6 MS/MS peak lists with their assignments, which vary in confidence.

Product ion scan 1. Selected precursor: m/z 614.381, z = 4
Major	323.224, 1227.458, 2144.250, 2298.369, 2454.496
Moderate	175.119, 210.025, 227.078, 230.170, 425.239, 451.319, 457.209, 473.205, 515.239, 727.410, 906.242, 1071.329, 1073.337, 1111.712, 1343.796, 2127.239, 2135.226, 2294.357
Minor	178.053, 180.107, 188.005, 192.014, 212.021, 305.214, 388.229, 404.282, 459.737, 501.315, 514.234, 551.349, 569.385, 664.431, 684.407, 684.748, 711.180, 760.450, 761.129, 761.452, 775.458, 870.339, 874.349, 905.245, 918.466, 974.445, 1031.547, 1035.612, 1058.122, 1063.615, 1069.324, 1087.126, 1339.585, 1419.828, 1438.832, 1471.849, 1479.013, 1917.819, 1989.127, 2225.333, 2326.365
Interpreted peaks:
175.119 → y1 +R
388.229 → y3 +VN
501.315 → y4 +I
727.410 → y6 +PE
1343.796 → y9 +PSK[+304.2071]
1471.849 → y10 +Q
684.407 → y12^3+ +FK[+304.2071]
404.282 → b1 +[+304.2071]-V
551.349 → b2 +F
1111.712 → b4 +K[+304.2071]Q
2454.496 → precursor
305.214 → intact tag
Best match: [+304.2071]-VFK[+304.2071]QPSK[+304.2071]PEIVNR
Reliability: 90%
From protein: CD166 antigen (Alcam, O35112); Protein's organism: Rattus norvegicus

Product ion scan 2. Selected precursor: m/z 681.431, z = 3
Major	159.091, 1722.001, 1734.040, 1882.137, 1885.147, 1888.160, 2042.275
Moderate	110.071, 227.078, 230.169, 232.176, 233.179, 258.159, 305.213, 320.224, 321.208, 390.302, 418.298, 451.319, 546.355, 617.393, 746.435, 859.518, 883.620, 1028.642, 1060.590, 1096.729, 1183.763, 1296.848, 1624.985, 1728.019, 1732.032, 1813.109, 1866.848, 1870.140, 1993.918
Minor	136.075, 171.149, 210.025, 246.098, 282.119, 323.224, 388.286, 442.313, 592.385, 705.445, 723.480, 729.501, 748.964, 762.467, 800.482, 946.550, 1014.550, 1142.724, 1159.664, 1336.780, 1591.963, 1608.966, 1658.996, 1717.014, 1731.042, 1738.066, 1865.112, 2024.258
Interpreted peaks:
451.319 → y1 +K[+304.2071]
883.620 → y2 +K[+304.2071]
442.313 → y2^2+
1096.729 → y4 +NV
1183.763 → y5 +S
592.385 → y5^2+
1296.848 → y6 +I
748.964 → y8^2+ +AE
1624.985 → y9 +Q
418.298 → b1 +[+304.2071]-L
546.355 → b2 +Q
617.393 → b3 +A
746.435 → b4 +E
859.518 → b5 +I
946.550 → b6 +S
1060.590 → b7 +N
1159.664 → b8 +V
1591.963 → b9 +K[+304.2071]
390.302 → a1
2042.275 → precursor
305.213 → intact tag
Best match: [+304.2071]-LQAEISNVK[+304.2071]K[+304.2071]
Reliability: 99%

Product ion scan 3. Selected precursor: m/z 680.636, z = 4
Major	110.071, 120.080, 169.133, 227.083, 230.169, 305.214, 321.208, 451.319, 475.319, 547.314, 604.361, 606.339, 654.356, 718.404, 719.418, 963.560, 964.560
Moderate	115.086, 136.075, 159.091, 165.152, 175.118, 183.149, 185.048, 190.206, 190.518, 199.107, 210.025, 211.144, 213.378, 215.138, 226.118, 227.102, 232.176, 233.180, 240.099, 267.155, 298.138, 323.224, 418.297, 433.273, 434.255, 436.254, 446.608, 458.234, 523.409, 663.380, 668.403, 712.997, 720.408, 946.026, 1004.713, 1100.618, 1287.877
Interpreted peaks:
175.118 → y1 +R
458.234 → y4 +PGE
654.356 → y6 +PV
963.560 → y9 +PVL
1100.618 → y10 +H
475.319 → b2 +[+304.2071]-GL
604.361 → b3 +E
718.404 → b4 +N
436.254 → internal PPLQ
110.071 → H immonium
305.214 → intact tag
Best match: [+304.2071]-GLENLPPLQPQQHPVLPVPGER
Reliability: 90%
From protein: Methionine--tRNA ligase, cytoplasmic (Mars1, D3Z941); Protein's organism: Rattus norvegicus

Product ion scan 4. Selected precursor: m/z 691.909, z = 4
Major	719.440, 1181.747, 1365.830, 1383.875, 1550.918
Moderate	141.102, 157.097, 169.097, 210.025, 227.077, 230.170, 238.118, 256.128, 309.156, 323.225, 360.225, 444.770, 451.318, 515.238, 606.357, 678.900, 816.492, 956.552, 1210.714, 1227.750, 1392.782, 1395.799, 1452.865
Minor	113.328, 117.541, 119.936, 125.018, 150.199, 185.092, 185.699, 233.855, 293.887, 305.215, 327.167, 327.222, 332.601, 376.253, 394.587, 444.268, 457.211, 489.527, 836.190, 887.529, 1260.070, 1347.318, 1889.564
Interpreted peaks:
451.318 → y1 +K[+304.2071]
1181.747 → y5
394.587 → y5^3+
1365.830 → y7 +PS
1452.865 → y8 +S
606.357 → b3 +[+304.2071]-GPF
719.440 → b4 +L
816.492 → b5 +P
887.529 → b6 +A
956.552 → b7-H2O
141.102 → internal PA-CO
157.097 → internal PS-CO
169.097 → internal PA
185.092 → internal PS
238.118 → internal PAS-H2O
256.128 → internal PAS
327.167 → internal PASA
305.215 → intact tag
Best match: [+304.2071]-GPFLPASAVAPSPSPSNK[+304.2071]K[+304.2071]
Reliability: 90%
From protein: FAST kinase domain-containing protein 4 (Tbrg4, Q5M9G9); Protein's organism: Rattus norvegicus

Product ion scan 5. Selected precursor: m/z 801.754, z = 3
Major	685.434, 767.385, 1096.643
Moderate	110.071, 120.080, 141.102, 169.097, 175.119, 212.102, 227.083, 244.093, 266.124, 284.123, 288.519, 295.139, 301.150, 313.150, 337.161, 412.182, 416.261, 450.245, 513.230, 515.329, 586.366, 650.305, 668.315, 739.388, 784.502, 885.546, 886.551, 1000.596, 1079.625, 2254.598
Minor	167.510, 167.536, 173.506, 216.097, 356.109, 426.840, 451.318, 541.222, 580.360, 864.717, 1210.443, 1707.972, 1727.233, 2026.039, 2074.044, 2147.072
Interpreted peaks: no ion series assigned
Best match: unknown

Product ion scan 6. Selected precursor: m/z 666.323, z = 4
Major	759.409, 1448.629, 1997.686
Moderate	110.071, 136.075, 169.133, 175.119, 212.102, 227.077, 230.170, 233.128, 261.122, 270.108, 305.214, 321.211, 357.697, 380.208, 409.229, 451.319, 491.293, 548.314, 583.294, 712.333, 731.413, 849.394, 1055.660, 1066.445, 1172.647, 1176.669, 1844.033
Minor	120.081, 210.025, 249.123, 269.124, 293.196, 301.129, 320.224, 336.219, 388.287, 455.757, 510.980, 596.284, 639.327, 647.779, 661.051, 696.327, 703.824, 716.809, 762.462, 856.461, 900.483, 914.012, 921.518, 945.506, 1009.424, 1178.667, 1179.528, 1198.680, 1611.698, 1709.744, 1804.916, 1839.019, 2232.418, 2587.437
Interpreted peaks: no ion series assigned
Best match: no peptide assigned

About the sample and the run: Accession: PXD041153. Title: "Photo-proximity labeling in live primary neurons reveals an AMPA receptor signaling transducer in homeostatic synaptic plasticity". Sample species: Rattus norvegicus. Photo-proximity labeling with antibody-conjugated flavin photocatalysts was used in live primary rat neurons to biotinylate and recover proteins near the GluA1 subunit of AMPA receptors. Enriched proteins were quantified by TMT multiplexed proteomics to find interactors, leading to a calcium sensor involved in homeostatic plasticity. Digestion: trypsin. Measured on Orbitrap Exploris 480. Fragment m/z values are singly charged equivalents where a charge could be assigned, and as recorded otherwise.